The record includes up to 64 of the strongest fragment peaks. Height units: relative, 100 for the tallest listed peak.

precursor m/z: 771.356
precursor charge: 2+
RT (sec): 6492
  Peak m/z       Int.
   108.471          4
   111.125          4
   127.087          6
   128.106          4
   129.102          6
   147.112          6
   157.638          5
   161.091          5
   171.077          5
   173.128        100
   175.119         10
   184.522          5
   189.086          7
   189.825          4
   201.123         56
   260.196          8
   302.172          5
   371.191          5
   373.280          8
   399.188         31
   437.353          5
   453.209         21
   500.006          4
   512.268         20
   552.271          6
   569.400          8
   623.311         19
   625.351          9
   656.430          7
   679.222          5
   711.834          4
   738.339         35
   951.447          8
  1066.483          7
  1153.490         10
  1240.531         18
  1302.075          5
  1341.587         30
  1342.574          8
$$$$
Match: TVTSSDNVDAVYDR
Probability: 99%
Calculated mass: 1540.7005 Da
Cleavages seen: 10 of 13
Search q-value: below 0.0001
Precursor neutral mass: 1540.697 Da
Stretches of unproven order: T1-V2, N7-V8, Y12-D13
Marked peaks: 161.09 -> internal-TS-CO; 171.08 -> internal-TS-H2O; 173.13 -> a2; 175.12 -> y1; 189.09 -> internal-TS; 201.12 -> b2; 302.17 -> b3; 371.19 -> b4-H2O; 453.21 -> y3; 552.27 -> y4; 623.31 -> y5; 711.83 -> y13-H2O²⁺; 738.34 -> y6; 951.45 -> y8; 1066.48 -> y9; 1153.49 -> y10; 1240.53 -> y11; 1341.59 -> y12

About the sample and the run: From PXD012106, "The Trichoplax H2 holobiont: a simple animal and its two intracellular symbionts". Sample: Trichoplax sp. H2. Recorded for this sample: material: whole animals. Peptides were produced with trypsin as the protease. Measured on Q Exactive (HCD).